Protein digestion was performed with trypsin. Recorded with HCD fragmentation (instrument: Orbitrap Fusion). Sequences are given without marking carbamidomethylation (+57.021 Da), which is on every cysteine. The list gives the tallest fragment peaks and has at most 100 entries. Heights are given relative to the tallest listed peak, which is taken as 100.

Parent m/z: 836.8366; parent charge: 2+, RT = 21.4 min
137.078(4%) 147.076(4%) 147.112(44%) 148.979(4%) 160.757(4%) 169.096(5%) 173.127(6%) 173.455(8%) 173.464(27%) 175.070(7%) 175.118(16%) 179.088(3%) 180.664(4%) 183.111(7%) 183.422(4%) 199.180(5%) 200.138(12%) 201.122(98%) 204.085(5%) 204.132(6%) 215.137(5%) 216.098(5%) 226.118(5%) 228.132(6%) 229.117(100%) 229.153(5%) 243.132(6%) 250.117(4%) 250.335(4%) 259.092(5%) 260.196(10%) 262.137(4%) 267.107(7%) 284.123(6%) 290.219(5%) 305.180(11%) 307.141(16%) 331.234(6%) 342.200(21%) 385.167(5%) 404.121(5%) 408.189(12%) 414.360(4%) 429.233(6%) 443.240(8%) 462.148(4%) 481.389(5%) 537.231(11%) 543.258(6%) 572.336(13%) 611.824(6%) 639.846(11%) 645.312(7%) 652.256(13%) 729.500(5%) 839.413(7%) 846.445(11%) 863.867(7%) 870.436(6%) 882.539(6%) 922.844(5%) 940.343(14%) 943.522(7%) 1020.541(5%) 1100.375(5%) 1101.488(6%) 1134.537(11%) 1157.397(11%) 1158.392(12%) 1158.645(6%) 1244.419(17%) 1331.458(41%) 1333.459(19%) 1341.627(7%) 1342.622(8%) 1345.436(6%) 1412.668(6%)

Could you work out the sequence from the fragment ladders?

The precursor at m/z 836.8366, charge 2+, has a neutral mass of 1671.659 Da.

y series | from C-terminus | start H2O + H+ (19.018):
y1 147.112: +128.094 = K
y2 307.141: +160.029 = C(+57.02)
y3 408.189: +101.048 = T
y4 537.231: +129.042 = E
y5 652.256: +115.025 = D
y7 940.343: +288.087 = a gap consistent with C(+57.02) + Q
y8 1100.375: +160.032 = C(+57.02)
y9 1157.397: +57.022 = G
y10 1244.419: +87.022 = S
y11 1331.458: +87.039 = S
Remainder from the last y ion to MH+: 341.21 = a gap that this step does not resolve

The b series is read from the N-terminus and starts from a proton (1.007):
b2 229.117: +228.110 = a gap consistent with D + L/I, or E + V, or M + P
b3 342.200: +113.083 = L/I
b4 429.233: +87.033 = S

Combined: {228.110}LSSGC{288.087}DETCK. These steps give only the mass of each gap. Leu and Ile weigh the same, so both are written L.

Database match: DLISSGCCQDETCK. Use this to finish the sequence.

228.110 = DL (calculated 228.111)
288.087 = C[Carbamidomethyl]Q (calculated 288.089)
Calculated mass 1671.654 Da; observed 1671.659 Da.

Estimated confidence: 0.99
Assignments: {"y1": 147.112, "y2": 307.141, "y3": 408.189, "y4": 537.231, "y5": 652.256, "y7": 940.343, "y8": 1100.375, "y9": 1157.397, "y10": 1244.419, "y11": 1331.458, "b2": 229.117, "b3": 342.200, "b4": 429.233, "a2": 201.122, "int(SS-CO)": 147.076, "int(SS)": 175.070, "int(CQD)": 404.121, "y9 isotope": 1158.392}